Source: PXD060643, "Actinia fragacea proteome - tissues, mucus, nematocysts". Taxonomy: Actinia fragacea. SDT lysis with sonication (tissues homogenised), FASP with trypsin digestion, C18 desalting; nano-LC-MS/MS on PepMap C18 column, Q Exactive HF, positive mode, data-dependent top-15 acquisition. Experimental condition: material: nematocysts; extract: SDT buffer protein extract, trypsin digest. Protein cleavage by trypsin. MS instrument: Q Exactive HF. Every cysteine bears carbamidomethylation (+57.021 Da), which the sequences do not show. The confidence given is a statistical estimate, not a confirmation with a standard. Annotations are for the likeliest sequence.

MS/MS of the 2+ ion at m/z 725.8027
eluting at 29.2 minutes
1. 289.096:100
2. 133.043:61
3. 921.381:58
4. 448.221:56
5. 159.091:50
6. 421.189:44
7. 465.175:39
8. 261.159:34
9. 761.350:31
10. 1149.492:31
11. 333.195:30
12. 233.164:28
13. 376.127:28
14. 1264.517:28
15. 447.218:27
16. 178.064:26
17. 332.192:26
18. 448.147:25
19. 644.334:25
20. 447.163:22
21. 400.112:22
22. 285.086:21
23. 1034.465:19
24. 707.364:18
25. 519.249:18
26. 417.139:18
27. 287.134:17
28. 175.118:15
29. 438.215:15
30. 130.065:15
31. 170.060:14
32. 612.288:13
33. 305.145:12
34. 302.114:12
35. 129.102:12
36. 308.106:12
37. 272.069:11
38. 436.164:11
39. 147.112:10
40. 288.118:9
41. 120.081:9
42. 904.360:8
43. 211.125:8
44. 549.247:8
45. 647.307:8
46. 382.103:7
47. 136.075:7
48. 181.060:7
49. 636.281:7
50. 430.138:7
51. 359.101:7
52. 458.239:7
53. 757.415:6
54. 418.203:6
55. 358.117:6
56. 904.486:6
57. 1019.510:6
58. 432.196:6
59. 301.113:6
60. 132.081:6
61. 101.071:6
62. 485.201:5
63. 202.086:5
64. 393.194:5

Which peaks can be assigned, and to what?
immonium Q (101.071) | immonium C(cam) (133.043) | immonium W (159.091) | y1 (175.118) | y2-NH3 (287.134) | b2 (302.114) | b3 (417.139) | y3 (418.203) | y4 (519.249) | y5 (647.307) | y6 (761.350) | y7-NH3 (904.360) | y7 (921.381) | y8 (1034.465) | y9 (1149.492) | y10 (1264.517)

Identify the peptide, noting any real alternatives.
WDDLCNQTNER
P(correct): 99%
Close rivals: n/a

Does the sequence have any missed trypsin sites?
No, none.